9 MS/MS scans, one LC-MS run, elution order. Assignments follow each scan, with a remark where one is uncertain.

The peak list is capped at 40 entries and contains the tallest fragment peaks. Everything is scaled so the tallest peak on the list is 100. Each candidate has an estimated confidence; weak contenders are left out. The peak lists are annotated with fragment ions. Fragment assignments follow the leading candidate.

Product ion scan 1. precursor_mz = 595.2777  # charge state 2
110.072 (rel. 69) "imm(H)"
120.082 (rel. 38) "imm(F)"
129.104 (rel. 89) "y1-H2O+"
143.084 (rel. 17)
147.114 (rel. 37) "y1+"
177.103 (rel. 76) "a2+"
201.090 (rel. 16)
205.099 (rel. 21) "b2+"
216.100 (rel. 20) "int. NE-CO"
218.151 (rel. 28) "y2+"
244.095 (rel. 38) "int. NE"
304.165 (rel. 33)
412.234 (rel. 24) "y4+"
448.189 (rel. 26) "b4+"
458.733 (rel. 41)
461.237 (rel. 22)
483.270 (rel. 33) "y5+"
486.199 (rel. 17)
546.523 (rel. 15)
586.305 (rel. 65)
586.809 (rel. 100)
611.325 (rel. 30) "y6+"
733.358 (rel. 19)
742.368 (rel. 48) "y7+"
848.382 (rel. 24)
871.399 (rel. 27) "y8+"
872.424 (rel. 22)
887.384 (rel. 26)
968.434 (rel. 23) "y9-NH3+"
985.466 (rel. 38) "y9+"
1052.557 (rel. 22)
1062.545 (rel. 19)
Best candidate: GFNEMQAGHAK (almost certain)
Precursor mass error: +5.3 ppm

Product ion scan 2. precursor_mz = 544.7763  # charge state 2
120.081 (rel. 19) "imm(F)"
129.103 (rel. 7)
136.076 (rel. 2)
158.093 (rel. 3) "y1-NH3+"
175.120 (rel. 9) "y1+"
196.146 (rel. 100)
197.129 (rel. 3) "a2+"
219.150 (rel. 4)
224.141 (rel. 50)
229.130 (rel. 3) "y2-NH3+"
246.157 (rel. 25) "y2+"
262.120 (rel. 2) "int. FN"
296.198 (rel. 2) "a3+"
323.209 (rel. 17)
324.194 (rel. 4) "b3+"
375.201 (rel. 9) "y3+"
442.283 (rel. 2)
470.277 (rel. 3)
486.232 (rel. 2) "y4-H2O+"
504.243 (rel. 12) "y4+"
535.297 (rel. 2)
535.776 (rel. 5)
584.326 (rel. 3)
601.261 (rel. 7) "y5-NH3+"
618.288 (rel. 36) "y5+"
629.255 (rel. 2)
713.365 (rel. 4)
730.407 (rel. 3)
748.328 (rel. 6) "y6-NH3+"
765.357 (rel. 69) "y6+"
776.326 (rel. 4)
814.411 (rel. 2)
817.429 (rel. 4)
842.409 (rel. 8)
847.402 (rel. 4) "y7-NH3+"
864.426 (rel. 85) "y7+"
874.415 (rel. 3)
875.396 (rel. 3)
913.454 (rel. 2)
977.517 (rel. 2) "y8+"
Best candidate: [Gln->pyro-Glu]-QIVFNEEAR (almost certain)
Precursor mass error: +7.5 ppm

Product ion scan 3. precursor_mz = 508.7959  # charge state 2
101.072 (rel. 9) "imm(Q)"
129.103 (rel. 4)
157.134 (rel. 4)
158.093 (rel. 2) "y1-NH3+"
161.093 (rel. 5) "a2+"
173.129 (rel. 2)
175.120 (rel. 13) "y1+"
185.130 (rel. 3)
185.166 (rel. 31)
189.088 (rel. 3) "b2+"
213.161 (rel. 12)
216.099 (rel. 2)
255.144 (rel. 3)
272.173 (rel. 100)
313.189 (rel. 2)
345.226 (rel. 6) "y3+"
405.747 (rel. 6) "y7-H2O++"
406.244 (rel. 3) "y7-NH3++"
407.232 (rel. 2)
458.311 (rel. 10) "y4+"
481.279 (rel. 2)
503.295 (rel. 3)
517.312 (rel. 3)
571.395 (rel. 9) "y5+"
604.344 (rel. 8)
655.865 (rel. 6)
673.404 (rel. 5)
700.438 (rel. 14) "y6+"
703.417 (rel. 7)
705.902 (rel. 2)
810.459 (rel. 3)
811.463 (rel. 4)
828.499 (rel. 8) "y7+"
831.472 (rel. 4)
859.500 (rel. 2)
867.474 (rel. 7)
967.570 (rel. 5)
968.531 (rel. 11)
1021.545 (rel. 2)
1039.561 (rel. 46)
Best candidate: TSQEIIGLR (almost certain)
Precursor mass error: +10.8 ppm

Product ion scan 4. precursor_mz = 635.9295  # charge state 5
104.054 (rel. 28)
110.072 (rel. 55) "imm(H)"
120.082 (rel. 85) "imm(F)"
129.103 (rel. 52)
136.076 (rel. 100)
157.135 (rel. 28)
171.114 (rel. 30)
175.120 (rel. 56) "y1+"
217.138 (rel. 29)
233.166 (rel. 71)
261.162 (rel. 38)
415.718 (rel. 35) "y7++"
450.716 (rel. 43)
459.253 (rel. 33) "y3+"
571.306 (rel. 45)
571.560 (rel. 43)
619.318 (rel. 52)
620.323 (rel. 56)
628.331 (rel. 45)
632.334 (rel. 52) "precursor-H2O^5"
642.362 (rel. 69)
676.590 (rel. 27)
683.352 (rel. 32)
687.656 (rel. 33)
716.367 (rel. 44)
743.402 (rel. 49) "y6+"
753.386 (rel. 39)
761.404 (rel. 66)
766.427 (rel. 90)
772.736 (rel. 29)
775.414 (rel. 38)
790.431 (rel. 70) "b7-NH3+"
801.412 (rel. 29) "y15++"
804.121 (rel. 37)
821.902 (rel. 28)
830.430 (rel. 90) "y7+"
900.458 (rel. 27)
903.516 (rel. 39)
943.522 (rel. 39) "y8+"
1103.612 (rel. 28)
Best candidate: ETILVNHSAPFIDHPSTQSGTLSGNIFHR (about even)

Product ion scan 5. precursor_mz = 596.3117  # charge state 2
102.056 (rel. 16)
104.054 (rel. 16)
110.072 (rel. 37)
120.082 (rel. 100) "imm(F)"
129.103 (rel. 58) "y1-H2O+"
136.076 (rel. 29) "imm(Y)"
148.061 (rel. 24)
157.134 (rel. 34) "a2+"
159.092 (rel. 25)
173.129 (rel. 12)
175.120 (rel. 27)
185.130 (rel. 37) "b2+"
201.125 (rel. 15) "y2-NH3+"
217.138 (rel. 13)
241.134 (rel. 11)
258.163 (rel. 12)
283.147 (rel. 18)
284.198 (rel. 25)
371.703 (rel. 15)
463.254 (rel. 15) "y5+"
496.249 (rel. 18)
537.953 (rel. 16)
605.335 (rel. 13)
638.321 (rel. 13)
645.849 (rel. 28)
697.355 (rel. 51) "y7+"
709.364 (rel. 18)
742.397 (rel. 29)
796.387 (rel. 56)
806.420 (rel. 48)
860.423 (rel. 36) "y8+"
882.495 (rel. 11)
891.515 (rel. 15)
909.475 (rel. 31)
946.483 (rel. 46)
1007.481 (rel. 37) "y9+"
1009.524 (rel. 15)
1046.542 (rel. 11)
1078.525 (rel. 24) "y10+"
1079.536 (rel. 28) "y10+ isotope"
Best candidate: IAFYSFTGSAK (almost certain)
Precursor mass error: +9.8 ppm

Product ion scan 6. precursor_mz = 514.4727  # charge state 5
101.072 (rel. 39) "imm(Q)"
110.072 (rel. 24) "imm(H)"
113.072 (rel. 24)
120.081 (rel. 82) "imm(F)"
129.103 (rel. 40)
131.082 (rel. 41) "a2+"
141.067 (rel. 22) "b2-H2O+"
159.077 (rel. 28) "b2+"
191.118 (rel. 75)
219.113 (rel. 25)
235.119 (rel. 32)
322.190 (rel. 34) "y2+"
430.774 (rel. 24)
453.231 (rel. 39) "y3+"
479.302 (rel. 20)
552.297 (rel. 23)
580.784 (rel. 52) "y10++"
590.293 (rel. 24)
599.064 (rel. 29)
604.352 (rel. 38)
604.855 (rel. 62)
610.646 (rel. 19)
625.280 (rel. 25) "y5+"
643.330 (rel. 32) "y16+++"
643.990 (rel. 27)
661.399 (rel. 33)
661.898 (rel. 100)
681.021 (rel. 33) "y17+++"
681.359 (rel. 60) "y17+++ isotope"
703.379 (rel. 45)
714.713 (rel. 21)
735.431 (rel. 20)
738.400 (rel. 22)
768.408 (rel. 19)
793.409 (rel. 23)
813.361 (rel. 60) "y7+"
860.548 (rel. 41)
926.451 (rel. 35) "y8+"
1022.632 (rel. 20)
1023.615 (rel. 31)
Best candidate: GTQAAVLVDRFHIPHISTGDMFR (highly likely)
Precursor mass error: +7.9 ppm

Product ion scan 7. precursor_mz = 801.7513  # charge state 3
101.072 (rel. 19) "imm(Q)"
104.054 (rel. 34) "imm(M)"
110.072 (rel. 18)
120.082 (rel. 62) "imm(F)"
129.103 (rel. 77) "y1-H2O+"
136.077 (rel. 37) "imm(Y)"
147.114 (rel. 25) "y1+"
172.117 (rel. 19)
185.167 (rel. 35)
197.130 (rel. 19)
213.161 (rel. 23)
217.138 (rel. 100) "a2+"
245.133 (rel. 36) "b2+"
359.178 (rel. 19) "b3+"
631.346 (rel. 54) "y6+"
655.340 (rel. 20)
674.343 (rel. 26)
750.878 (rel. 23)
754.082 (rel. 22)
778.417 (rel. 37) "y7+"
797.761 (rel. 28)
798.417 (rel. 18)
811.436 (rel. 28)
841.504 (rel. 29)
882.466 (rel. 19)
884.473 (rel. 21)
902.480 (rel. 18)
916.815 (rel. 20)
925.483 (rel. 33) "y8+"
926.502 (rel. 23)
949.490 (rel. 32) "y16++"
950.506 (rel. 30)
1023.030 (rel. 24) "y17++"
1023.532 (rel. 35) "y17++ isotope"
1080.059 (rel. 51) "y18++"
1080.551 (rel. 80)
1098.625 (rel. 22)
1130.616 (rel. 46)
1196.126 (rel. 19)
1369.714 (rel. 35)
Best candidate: MLNFNYRIPTEVFFGEGQLK (highly likely)
Precursor mass error: +9.5 ppm

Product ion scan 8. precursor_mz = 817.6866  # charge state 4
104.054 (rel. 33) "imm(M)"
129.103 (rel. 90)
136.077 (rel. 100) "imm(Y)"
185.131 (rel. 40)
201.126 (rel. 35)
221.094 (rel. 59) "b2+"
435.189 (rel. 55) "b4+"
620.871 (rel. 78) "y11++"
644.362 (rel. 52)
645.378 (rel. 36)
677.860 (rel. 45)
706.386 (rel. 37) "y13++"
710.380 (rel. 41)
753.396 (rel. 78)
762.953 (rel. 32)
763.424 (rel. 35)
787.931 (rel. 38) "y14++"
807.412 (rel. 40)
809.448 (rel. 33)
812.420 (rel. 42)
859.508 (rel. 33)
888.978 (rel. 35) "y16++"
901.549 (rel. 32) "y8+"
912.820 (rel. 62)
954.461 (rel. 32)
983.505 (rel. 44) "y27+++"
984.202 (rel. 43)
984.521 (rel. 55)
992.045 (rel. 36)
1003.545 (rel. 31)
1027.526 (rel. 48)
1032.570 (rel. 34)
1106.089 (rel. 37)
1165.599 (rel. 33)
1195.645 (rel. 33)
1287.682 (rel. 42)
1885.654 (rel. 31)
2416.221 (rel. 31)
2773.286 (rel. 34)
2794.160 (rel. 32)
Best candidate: YGVDVMALLDKANTTTYGNPELTKVEIGVR (highly likely)
Precursor mass error: +9.7 ppm

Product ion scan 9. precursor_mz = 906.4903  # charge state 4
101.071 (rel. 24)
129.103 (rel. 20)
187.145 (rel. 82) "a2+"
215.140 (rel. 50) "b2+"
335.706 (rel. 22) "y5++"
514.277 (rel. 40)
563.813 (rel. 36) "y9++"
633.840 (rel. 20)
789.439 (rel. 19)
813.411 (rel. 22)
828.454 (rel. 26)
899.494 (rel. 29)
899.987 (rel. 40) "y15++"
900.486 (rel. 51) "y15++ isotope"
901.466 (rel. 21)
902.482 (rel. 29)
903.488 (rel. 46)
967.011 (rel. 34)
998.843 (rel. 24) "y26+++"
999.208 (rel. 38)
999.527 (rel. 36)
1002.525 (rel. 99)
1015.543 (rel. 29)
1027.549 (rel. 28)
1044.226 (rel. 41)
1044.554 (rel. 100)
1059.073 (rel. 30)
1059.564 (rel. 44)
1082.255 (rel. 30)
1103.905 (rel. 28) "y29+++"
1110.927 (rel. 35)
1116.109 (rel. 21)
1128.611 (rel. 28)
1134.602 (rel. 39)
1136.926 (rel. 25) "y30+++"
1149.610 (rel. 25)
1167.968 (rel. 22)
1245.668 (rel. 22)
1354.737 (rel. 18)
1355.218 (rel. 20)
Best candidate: LTVSDIASEPAHFLTELPYANLNELVDLRPER (about even)

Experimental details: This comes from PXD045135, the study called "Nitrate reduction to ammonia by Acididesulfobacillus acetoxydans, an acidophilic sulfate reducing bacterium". Sample species: Acididesulfobacillus acetoxydans. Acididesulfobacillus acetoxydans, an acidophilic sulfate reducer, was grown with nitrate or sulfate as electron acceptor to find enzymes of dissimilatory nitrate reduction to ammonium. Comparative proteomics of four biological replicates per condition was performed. Recorded for this sample: strain: DSM 29876; material: cells; medium: anoxic basal medium with glycerol and yeast extract; time: mid-exponential phase; treatment: nitrate as electron acceptor (20 mM nitrate). Protease used: trypsin. Precursors were fragmented using HCD; instrument: Orbitrap Exploris 480.